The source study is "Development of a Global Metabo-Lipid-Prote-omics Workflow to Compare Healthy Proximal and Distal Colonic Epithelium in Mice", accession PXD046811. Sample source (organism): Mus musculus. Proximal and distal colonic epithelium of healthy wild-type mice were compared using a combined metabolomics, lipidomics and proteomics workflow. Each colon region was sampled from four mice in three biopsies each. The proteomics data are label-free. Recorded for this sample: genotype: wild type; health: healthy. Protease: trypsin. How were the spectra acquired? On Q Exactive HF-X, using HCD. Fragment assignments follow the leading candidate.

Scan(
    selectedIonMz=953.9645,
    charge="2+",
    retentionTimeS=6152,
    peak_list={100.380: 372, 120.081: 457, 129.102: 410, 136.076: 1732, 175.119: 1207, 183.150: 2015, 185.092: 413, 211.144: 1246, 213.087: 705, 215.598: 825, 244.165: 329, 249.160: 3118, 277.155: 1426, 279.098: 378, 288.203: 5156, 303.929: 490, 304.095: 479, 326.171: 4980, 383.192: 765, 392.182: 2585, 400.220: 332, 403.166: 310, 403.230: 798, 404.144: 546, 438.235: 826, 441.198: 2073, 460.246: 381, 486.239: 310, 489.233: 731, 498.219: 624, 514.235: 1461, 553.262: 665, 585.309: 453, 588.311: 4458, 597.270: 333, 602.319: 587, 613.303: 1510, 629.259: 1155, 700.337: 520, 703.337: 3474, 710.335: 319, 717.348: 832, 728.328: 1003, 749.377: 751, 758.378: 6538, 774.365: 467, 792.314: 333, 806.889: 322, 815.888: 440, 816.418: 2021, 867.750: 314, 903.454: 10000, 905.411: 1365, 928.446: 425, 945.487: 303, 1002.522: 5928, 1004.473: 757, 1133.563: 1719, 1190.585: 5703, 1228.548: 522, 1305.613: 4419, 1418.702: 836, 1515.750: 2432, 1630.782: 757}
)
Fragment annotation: y1+ = 175.119, y2+ = 288.203, y3+ = 403.230, y5+ = 588.311, y6+ = 703.337, y7+ = 816.418, y8+ = 903.454, y9+ = 1002.522, y10+ = 1133.563, y11+ = 1190.585, y12+ = 1305.613, y13+ = 1418.702, y14+ = 1515.750, y14++ = 758.378, y15+ = 1630.782, y15++ = 815.888, b2+ = 277.155, b3+ = 392.182, b4+ = 489.233, b5+ = 602.319, b6+ = 717.348, b7+ = 774.365, b8+ = 905.411, b9+ = 1004.473, y14-H2O++ = 749.377, y15-H2O++ = 806.889, a2+ = 249.160, int PL-CO = 183.150, int DP-CO = 185.092, int PL = 211.144, int DP = 213.087, int YD = 279.098, int DGM = 304.095, int DPL = 326.171, int PLDG = 383.192, int DGMV = 403.166, int DPLD = 441.198, int PLDGM = 514.235, int PLDGMV = 613.303, imm. Y = 136.076
First choice: LYDPLDGMVSIDGQDIR
Assignment confidence: high
Mods: none
Molecular formula: C82H131N21O29S
Calculated monoisotopic mass: 1905.9142 Da
Intensity explained: 88%
Backbone bonds with an ion: 14 of 16
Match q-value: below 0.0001
Order taken from the database: L1-Y2, G13-Q14